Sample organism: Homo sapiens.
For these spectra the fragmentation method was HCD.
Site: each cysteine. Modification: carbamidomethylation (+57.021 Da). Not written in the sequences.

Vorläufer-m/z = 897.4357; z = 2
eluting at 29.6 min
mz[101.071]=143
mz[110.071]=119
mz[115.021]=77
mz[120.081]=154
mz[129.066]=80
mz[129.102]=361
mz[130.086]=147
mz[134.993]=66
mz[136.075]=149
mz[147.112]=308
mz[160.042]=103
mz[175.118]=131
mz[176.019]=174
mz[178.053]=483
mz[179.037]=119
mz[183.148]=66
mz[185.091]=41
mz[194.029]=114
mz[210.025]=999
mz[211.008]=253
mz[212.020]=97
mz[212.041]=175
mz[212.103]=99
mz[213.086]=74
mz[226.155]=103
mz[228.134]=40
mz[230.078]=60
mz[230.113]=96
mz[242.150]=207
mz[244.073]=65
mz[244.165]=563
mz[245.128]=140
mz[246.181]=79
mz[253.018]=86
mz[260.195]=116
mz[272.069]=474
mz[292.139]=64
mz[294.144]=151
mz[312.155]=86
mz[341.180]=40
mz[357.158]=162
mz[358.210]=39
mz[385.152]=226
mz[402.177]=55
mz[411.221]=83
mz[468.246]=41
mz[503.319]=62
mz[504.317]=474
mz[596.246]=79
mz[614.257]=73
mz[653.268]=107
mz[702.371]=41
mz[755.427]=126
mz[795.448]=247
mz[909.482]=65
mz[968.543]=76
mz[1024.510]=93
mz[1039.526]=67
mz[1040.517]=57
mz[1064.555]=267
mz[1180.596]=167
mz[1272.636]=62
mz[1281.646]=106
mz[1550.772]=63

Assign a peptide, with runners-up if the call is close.
1. (pyro)-QCIQTGVDNPGHPFIK (confident)

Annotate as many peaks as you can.
147.112 = y(1)+ +K, 260.195 = y(2)+ +I, 504.317 = y(4)+ +PF, 795.448 = y(7)+ +PGH, 909.482 = y(8)+ +N, 1024.510 = y(9)+ +D, 1180.596 = y(11)+ +GV, 1281.646 = y(12)+ +T, 272.069 = b(2)+ +(pyro)-QC, 385.152 = b(3)+ +I, 614.257 = b(5)+ +QT, 129.102 = y(1)-H2O+, 130.086 = y(1)-NH3+, 596.246 = b(5)-H2O+, 653.268 = b(6)-H2O+, 244.073 = a(2)+, 357.158 = a(3)+, 292.139 = internal PGH, 358.210 = internal PFI, 402.177 = internal CIQ, 101.071 = imm. Q, 110.071 = imm. H, 120.081 = imm. F